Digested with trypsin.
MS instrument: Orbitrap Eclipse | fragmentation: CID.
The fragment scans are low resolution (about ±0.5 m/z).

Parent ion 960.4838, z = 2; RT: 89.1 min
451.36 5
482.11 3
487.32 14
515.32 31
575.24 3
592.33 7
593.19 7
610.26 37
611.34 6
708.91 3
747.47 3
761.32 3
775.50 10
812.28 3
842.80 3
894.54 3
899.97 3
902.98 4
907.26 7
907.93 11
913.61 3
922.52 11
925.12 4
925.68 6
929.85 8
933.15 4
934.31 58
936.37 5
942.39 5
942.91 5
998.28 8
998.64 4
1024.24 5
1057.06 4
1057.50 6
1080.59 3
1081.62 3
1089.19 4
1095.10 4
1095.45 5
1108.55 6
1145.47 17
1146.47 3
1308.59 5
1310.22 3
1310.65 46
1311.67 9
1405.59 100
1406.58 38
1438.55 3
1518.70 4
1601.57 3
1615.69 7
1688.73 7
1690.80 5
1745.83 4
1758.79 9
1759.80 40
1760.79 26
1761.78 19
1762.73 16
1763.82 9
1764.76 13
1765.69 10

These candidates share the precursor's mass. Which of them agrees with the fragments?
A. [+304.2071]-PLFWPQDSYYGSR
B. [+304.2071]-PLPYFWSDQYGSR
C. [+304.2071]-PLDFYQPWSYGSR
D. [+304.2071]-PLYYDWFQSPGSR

B. How many b and y ions match? 7 for A, 16 for B, 7 for C and 5 for D.

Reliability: 0.99
Peak identities:
m/z 482.11: y4
m/z 487.32: a2
m/z 515.32: b2
m/z 592.33: y5-H2O
m/z 593.19: y5-NH3
m/z 610.26: y5
m/z 611.34: y5 iso1
m/z 747.47: a4
m/z 775.50: b4
m/z 812.28: y7
m/z 894.54: a5
m/z 922.52: b5
m/z 1080.59: a6
m/z 1108.55: b6
m/z 1145.47: y9
m/z 1146.47: y9 iso1
m/z 1308.59: y10
m/z 1310.65: b8
m/z 1311.67: b8 iso1
m/z 1405.59: y11
m/z 1406.58: y11 iso1
m/z 1518.70: y12
m/z 1745.83: b12